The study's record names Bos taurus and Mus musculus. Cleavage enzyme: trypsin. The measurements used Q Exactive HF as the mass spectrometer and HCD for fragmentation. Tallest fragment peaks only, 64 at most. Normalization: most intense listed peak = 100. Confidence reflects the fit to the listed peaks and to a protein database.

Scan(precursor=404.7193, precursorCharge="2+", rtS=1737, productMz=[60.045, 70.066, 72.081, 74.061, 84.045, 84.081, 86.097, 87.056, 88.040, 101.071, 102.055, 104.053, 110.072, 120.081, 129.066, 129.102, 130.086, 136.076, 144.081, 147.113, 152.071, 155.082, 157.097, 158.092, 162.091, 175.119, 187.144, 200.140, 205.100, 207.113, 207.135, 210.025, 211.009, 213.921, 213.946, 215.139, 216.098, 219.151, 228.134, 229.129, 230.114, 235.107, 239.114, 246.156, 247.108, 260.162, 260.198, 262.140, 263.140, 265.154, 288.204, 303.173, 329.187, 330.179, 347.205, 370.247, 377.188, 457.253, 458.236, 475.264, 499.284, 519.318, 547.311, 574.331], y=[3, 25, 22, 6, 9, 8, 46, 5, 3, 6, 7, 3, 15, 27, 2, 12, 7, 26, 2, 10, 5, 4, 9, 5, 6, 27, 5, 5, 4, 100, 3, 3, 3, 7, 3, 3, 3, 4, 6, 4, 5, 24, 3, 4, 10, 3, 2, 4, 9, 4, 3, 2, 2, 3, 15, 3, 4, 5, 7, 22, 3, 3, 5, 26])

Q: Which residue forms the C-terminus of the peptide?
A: R, that is, arginine.

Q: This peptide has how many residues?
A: Its length is 7 residues.

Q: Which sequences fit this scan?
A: SFVQTAR, probability 99%

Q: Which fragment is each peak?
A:
m/z 60.05: a1
m/z 72.08: immonium V
m/z 74.06: immonium T
m/z 84.05: immonium Q-NH3
m/z 101.07: immonium Q
m/z 120.08: immonium F
m/z 158.09: y1-NH3
m/z 175.12: y1
m/z 200.14: internal VQ-CO
m/z 207.11: a2
m/z 228.13: internal VQ
m/z 229.13: y2-NH3
m/z 230.11: internal QT
m/z 235.11: b2
m/z 246.16: y2
m/z 330.18: y3-NH3
m/z 347.21: y3
m/z 457.25: y4-H2O
m/z 458.24: y4-NH3
m/z 475.26: y4
m/z 574.33: y5